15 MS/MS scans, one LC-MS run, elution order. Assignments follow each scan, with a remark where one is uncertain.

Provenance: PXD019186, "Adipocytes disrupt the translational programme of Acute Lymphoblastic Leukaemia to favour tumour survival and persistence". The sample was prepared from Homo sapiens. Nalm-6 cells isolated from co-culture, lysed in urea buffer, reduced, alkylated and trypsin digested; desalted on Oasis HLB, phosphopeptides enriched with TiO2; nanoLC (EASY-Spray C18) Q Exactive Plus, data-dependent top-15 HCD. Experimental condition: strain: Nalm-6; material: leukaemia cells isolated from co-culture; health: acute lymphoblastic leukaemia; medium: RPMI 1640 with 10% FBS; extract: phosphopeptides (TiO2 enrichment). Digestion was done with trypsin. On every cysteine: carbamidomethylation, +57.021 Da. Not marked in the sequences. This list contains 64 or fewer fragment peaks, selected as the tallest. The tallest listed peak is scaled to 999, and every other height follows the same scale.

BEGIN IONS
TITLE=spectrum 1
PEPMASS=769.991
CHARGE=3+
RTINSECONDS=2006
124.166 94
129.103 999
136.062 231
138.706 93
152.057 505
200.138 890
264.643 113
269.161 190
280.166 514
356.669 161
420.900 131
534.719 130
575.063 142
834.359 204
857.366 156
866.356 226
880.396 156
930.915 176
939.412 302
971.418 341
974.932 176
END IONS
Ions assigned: [(129.10, "y1-H2O"), (200.14, "b2"), (269.16, "b3-H3PO4"), (857.37, "y9"), (866.36, "y19^2"), (880.40, "y10-CH4SO"), (939.41, "y21-CH4SO^2"), (971.42, "y21^2")]
First choice: AKS(ph)PISSGSGGSHMSGTSSSSGM(ox)K (uncertain, 50%); else AKS(ph)PISSGSGGSHM(ox)SGTSSSSGMK (outside chance, 5%); else anything else (uncertain, 45%)
Localization is not certain.

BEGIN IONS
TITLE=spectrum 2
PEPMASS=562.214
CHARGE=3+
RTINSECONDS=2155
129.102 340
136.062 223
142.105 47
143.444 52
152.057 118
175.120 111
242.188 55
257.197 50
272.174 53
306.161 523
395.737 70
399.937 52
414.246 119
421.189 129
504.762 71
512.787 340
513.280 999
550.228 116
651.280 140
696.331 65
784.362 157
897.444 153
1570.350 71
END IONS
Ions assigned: [(129.10, "b2^2"), (175.12, "y1"), (257.20, "b2"), (306.16, "y2"), (421.19, "y3"), (550.23, "y4"), (651.28, "y5")]
First choice: KKS(ph)VGGDS(ph)DTEDMR (probable, 90%)
Share of listed intensity explained: 35%

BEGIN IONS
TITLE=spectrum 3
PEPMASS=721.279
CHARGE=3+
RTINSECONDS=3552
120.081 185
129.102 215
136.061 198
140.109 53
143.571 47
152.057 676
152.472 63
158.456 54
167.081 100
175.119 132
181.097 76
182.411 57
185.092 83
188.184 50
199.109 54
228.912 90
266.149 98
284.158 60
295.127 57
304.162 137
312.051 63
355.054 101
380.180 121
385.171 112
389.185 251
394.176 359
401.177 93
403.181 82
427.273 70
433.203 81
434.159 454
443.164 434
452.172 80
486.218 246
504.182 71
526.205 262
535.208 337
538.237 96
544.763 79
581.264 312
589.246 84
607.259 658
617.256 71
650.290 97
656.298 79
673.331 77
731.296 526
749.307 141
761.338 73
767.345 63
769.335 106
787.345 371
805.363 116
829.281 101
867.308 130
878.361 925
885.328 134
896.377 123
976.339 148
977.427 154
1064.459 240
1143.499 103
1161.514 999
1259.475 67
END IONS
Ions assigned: [(120.08, "imm(F)"), (167.08, "int PS-H2O"), (175.12, "y1"), (181.10, "int PT-H2O"), (185.09, "int PS"), (199.11, "int PT"), (266.15, "int PSV-H2O"), (284.16, "int PSV"), (304.16, "y2"), (401.18, "b3"), (403.18, "b7-H3PO4^2"), (433.20, "y3"), (443.16, "b7-H2O^2"), (452.17, "b7^2"), (535.21, "b9-H2O^2"), (538.24, "b4"), (544.76, "b10-H3PO4^2"), (581.26, "y10-H3PO4^2"), (607.26, "b5-H3PO4"), (617.26, "y5-H3PO4"), (731.30, "y6-H3PO4"), (805.36, "b7-H3PO4"), (829.28, "y6"), (878.36, "y7-H3PO4"), (885.33, "b7-H2O"), (976.34, "y7"), (977.43, "y8-H3PO4"), (1064.46, "y9-H3PO4"), (1161.51, "y10-H3PO4"), (1259.48, "y10")]
First choice: ERDHS(ph)PTPSVFNS(ph)DEER (secure, 98%)
Share of listed intensity explained: 57%

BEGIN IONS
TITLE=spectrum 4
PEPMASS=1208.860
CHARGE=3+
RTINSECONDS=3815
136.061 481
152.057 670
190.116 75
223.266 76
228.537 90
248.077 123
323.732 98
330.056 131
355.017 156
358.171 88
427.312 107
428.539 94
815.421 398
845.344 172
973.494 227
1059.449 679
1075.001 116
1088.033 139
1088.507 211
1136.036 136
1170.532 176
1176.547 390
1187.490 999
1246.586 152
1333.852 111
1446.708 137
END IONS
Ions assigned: [(815.42, "y7"), (845.34, "b7"), (973.49, "y9"), (1059.45, "b9"), (1088.51, "y10"), (1170.53, "y23-H3PO4^2"), (1176.55, "b22-H3PO4^2"), (1187.49, "b10"), (1246.59, "y12"), (1446.71, "y14")]
First choice: REESPMDVDQPS(ph)PSAQDTQSIASDGTPQGEKEK (uncertain, 60%); else REESPMDVDQPSPS(ph)AQDTQSIASDGTPQGEKEK (outside chance, 20%); else REESPMDVDQPSPSAQDT(ph)QSIASDGTPQGEKEK (outside chance, 5%); else anything else (outside chance, 15%)
Localization is not certain.

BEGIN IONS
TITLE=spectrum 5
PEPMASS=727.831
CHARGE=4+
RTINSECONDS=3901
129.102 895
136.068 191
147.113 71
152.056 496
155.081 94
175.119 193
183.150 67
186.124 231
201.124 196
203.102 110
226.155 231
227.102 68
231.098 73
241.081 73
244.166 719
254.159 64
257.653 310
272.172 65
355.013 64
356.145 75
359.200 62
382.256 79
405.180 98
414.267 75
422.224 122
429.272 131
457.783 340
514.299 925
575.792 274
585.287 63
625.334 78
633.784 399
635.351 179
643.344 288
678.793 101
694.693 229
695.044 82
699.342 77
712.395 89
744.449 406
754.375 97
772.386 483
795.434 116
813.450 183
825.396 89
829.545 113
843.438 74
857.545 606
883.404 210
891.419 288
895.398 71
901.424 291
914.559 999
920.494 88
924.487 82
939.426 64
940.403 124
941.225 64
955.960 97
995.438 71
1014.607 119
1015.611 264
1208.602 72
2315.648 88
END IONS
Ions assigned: [(175.12, "y1"), (257.65, "y4^2"), (356.15, "int EEP"), (422.22, "b8^2"), (514.30, "y4"), (625.33, "y5-H2O"), (643.34, "y5"), (754.38, "y6-H2O"), (772.39, "y6"), (825.40, "b15^2"), (843.44, "b8"), (883.40, "y7-H2O"), (891.42, "b17-H3PO4^2"), (901.42, "y7"), (995.44, "b18-H2O^2")]
First choice: KVSMGKPDPLRDS(ph)GTDDQEEEPLER (favoured, 65%); else KVSMGKPDPLRDSGT(ph)DDQEEEPLER (outside chance, 25%)
Localization is not certain.

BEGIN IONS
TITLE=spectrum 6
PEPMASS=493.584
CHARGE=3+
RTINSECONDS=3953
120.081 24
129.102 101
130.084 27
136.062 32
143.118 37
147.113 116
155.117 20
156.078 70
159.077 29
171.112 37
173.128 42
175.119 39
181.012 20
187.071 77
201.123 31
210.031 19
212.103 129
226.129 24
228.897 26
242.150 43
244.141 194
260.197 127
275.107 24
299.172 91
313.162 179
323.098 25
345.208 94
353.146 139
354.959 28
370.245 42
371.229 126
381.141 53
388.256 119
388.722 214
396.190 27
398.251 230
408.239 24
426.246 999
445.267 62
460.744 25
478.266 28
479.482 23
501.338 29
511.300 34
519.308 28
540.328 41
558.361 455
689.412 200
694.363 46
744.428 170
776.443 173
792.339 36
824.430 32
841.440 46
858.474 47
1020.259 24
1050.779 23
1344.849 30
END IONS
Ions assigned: [(129.10, "y1-H2O"), (130.08, "y1-NH3"), (143.12, "int GL-CO"), (147.11, "y1"), (159.08, "int GE-CO"), (171.11, "int GL"), (187.07, "int GE"), (212.10, "int PN"), (226.13, "b2-H2O"), (242.15, "int LQ"), (244.14, "b2"), (260.20, "y2"), (299.17, "int GLQ"), (313.16, "b3-H3PO4"), (370.25, "y3-H2O"), (371.23, "y3-NH3"), (388.26, "y3"), (426.25, "b4-H3PO4"), (478.27, "y9^2"), (501.34, "y4"), (558.36, "y5"), (694.36, "b7-H3PO4"), (744.43, "y7"), (792.34, "b7"), (841.44, "y8-NH3"), (858.47, "y8")]
First choice: RSS(ph)LPNGEGLQLK (favoured, 80%); else RS(ph)SLPNGEGLQLK (outside chance, 15%)
Localization is not certain.

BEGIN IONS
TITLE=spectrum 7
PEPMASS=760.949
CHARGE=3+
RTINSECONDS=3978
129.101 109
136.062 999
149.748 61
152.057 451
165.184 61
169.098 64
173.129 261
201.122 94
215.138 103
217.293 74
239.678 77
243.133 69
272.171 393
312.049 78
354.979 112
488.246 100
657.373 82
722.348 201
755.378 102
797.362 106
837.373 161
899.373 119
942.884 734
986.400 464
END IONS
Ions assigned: [(173.13, "a2"), (201.12, "b2"), (272.17, "y2"), (488.25, "y4"), (722.35, "y6"), (837.37, "y7")]
First choice: LSS(ph)SDRYSDAS(ph)DDSFSEPR (outside chance, 15%); else LSSS(ph)DRYSDAS(ph)DDSFSEPR (outside chance, 15%); else LSS(ph)SDRYS(ph)DASDDSFSEPR (outside chance, 10%); else LSSS(ph)DRYS(ph)DASDDSFSEPR (outside chance, 10%); else anything else (uncertain, 50%)
Localization is not certain.

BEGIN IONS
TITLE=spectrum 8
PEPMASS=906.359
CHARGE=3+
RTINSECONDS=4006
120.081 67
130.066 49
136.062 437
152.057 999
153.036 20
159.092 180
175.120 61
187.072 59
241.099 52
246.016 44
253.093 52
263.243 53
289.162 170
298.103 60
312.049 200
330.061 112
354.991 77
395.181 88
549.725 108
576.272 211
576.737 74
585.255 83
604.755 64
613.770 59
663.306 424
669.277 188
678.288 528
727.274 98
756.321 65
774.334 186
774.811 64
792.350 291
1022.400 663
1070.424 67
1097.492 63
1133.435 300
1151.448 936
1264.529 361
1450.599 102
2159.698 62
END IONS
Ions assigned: [(120.08, "imm(F)"), (159.09, "imm(W)"), (175.12, "y1"), (187.07, "int GE"), (253.09, "int HD"), (289.16, "y2"), (395.18, "b3"), (576.27, "y5"), (585.26, "b10-H3PO4^2"), (613.77, "b11-H3PO4^2"), (663.31, "y6"), (678.29, "b12-H3PO4^2"), (727.27, "b12^2"), (774.33, "y7-H2O"), (774.81, "b13-H2O^2"), (792.35, "y7"), (1022.40, "y9"), (1133.44, "y10-H2O"), (1151.45, "y10"), (1264.53, "y11"), (1450.60, "y13")]
First choice: WAHDKFS(ph)GEEGEIEDDESGTENR (secure, 99%)
Share of listed intensity explained: 64%

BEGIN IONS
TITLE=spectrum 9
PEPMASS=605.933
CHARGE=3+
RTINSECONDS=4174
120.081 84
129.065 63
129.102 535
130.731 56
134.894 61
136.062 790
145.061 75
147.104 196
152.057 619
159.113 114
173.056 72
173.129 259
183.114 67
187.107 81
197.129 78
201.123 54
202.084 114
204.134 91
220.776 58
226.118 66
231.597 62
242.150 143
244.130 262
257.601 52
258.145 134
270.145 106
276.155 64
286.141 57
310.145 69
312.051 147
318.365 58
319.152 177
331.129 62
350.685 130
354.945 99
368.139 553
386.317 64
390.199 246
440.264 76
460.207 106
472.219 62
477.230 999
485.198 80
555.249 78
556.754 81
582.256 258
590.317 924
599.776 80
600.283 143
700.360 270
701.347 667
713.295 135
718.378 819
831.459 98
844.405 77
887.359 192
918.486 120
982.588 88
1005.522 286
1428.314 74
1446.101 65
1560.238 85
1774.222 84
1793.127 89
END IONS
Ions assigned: [(129.10, "y1-H2O"), (145.06, "a2"), (173.06, "b2"), (173.13, "int SL-CO"), (183.11, "int SL-H2O"), (201.12, "int SL"), (202.08, "int SN"), (242.15, "int LQ"), (244.13, "int DK"), (258.15, "y2-H2O"), (276.16, "y2"), (350.69, "y6-H2O^2"), (390.20, "y3"), (460.21, "y4-NH3"), (477.23, "y4"), (485.20, "b5-H3PO4"), (582.26, "b6-H3PO4"), (590.32, "y5"), (700.36, "y6-H2O"), (701.35, "y6-NH3"), (713.30, "b7-H3PO4"), (718.38, "y6"), (831.46, "y7"), (887.36, "b9-H3PO4"), (918.49, "y8"), (1005.52, "y9")]
First choice: DGDKS(ph)PMSSLQISNEK (secure, 99%)
Share of listed intensity explained: 59%

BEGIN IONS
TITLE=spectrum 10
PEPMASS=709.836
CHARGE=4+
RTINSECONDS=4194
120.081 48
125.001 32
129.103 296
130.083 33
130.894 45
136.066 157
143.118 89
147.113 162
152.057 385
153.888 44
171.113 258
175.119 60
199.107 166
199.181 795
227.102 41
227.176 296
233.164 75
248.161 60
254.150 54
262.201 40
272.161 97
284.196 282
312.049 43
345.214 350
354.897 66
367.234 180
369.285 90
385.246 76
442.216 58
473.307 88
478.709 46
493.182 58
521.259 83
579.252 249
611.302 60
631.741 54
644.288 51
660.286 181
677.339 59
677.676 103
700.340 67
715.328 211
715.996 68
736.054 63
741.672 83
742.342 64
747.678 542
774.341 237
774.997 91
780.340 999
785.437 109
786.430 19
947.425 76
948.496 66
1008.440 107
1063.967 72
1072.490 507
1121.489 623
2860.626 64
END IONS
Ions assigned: [(129.10, "y1-H2O"), (143.12, "int LG-CO"), (147.11, "y1"), (171.11, "int LG"), (199.11, "int TP"), (199.18, "a2"), (227.10, "int PE"), (227.18, "b2"), (248.16, "y2"), (254.15, "int GLT-H2O"), (272.16, "int GLT"), (284.20, "b3"), (345.21, "y3"), (385.25, "int LGLT"), (473.31, "y4"), (742.34, "b15-H2O^2"), (780.34, "y22^3"), (948.50, "y9"), (1008.44, "y19^2"), (1072.49, "y21-H3PO4^2"), (1121.49, "y21^2")]
First choice: LLGLTPPEGGAGDRS(ph)EEEASSTEKPTK (uncertain, 40%); else LLGLTPPEGGAGDRSEEEAS(ph)STEKPTK (outside chance, 20%); else LLGLTPPEGGAGDRSEEEASS(ph)TEKPTK (outside chance, 15%); else LLGLTPPEGGAGDRSEEEASST(ph)EKPTK (outside chance, 10%)
Localization is not certain.

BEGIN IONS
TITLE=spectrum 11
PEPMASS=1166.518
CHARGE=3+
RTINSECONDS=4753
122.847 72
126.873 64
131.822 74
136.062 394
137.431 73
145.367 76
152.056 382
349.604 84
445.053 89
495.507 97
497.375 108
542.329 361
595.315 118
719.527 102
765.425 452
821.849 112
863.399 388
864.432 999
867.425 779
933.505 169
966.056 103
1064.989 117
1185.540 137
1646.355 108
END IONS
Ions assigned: [(542.33, "y5"), (765.43, "y8-H3PO4"), (863.40, "y8"), (864.43, "b8"), (867.43, "b16^2"), (933.51, "y10-H3PO4"), (1064.99, "b19^2")]
First choice: SRPEAVSHPLNTVTEDMYTNGS(ph)PAPGS(ph)PAQVK (uncertain, 50%); else SRPEAVSHPLNTVTEDMYT(ph)NGSPAPGS(ph)PAQVK (outside chance, 5%); else anything else (uncertain, 45%)
Localization is not certain.

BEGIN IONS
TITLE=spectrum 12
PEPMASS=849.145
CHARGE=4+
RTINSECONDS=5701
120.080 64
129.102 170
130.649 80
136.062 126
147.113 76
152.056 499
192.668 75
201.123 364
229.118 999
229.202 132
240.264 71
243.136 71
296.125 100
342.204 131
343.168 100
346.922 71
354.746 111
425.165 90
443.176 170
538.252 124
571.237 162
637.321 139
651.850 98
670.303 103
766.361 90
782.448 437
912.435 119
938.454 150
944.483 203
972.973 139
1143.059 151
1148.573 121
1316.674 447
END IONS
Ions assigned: [(120.08, "imm(F)"), (129.10, "y1-H2O"), (147.11, "y1"), (201.12, "a2"), (229.12, "b2"), (243.14, "int EL"), (342.20, "b3"), (443.18, "int PSEE"), (538.25, "y4"), (571.24, "int PSEEQ"), (637.32, "y5"), (670.30, "int PSEEQV"), (766.36, "y6"), (912.44, "b8"), (938.45, "y8"), (1143.06, "y22-H3PO4^2"), (1148.57, "y10"), (1316.67, "y12")]
First choice: VELPSEEQVSGS(ph)QGPSEEKPAPLATEVFDEK (outside chance, 35%); else VELPSEEQVSGSQGPS(ph)EEKPAPLATEVFDEK (outside chance, 30%); else VELPSEEQVS(ph)GSQGPSEEKPAPLATEVFDEK (outside chance, 25%)
Localization is not certain.

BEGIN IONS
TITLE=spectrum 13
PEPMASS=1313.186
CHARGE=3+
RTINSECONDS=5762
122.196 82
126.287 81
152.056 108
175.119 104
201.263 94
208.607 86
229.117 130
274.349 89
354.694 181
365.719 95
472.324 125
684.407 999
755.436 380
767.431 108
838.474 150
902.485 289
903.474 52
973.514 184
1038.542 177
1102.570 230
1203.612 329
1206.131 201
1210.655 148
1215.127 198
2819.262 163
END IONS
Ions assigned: [(175.12, "y1"), (229.12, "b2"), (472.32, "y4"), (684.41, "y6"), (755.44, "y7"), (838.47, "y8-CH4SO"), (902.49, "y8"), (973.51, "y9"), (1102.57, "y10"), (1203.61, "y11")]
First choice: IDEPST(ph)PYHSMMGDDEDACSDTEATEAM(ox)APDILAR (outside chance, 35%); else IDEPS(ph)TPYHSMMGDDEDACSDTEATEAM(ox)APDILAR (outside chance, 20%); else IDEPSTPYHS(ph)MMGDDEDACSDTEATEAM(ox)APDILAR (outside chance, 15%); else IDEPSTPYHSMMGDDEDACS(ph)DTEATEAM(ox)APDILAR (outside chance, 10%); else anything else (outside chance, 20%)
Localization is not certain.

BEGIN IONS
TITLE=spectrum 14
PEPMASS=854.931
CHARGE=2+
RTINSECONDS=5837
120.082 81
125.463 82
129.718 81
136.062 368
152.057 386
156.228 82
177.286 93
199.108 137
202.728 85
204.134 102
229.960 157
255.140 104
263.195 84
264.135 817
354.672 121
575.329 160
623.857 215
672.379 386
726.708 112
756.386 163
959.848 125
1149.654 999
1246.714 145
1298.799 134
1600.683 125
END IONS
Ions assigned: [(199.11, "b2"), (204.13, "y2"), (575.33, "y11^2"), (623.86, "y12^2"), (672.38, "y13^2"), (1149.65, "y11"), (1246.71, "y12")]
First choice: TPS(ph)PPPPIPEDIALGK (favoured, 75%); else T(ph)PSPPPPIPEDIALGK (outside chance, 15%)
Localization is not certain.

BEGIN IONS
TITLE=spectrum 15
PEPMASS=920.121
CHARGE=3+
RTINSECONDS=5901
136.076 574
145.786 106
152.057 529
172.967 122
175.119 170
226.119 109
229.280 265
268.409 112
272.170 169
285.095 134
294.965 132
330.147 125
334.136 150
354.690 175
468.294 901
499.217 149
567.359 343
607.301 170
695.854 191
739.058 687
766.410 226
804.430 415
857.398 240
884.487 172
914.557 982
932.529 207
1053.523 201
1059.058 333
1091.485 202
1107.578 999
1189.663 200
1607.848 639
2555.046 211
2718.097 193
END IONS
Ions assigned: [(136.08, "imm(Y)"), (175.12, "y1"), (272.17, "y2"), (468.29, "y4"), (567.36, "y5"), (804.43, "y15^2"), (857.40, "b8-H3PO4"), (914.56, "y8"), (1053.52, "b10-H3PO4"), (1059.06, "y20^2"), (1107.58, "y21^2"), (1189.66, "y11"), (1607.85, "y15")]
First choice: ISYT(ph)PPESPVPSYASSTPLHVPVPR (uncertain, 50%); else IS(ph)YTPPESPVPSYASSTPLHVPVPR (uncertain, 40%)
Localization is not certain.